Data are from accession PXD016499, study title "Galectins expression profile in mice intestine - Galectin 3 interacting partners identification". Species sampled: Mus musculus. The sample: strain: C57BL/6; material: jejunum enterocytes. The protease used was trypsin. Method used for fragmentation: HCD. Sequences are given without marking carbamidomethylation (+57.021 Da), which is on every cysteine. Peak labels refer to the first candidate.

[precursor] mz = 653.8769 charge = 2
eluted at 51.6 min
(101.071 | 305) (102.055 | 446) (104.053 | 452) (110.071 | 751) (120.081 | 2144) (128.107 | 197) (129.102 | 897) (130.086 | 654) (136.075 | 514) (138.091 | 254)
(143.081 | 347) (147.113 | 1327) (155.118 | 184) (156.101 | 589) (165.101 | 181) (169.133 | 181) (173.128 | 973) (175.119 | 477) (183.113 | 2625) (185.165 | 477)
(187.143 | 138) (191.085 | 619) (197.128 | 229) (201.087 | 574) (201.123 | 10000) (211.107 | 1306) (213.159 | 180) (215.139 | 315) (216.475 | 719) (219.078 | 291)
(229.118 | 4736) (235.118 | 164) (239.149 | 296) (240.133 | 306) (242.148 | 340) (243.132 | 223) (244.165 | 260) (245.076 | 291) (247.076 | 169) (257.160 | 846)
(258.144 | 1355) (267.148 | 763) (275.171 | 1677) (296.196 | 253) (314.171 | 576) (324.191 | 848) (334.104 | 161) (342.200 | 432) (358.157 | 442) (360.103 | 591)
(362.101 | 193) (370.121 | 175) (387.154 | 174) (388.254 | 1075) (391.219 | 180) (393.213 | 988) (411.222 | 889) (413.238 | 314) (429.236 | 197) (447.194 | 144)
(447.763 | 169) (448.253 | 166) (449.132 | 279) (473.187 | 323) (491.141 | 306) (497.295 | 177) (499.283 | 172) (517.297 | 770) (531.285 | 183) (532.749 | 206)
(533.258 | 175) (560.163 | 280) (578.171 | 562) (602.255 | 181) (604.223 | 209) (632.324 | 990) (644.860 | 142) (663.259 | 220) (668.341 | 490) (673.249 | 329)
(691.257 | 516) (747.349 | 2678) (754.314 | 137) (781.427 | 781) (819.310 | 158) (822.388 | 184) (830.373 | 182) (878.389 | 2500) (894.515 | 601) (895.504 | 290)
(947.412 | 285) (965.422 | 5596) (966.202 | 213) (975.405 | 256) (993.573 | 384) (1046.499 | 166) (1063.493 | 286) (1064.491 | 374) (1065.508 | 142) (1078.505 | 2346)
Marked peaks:
mz,ion
102.06,a1
110.07,Imm-H
175.12,y1
201.09,b2
314.17,b3
391.22,y6++
413.24,b4
447.76,y7++
497.30,y8++
531.29,y4
644.86,prec-H2O++
668.34,y5
781.43,y6
894.52,y7
993.57,y8
Matches:
#1 EALVILHENIR (confidence 90%)
Molecular formula: C58H99N17O17 | Error: -0.9 ppm | Backbone bonds with an ion: 7 of 10 | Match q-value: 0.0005 | From protein: Medium-chain acyl-CoA ligase ACSF2, mitochondrial (Acsf2, Q8VCW8) | Observed mass: 1305.739 Da | Residues the ladder does not order: E1-A2, E8-I10
Looks chimeric with: EVLSMDDEIQK (2+, m/z 653.81): y1 147.11, b2 229.12, y2 275.17, b3 342.20, y3 388.25, b4 429.24, y4 517.30, y5 632.32, y6 747.35, y7 878.39, y8 965.42, y9 1078.51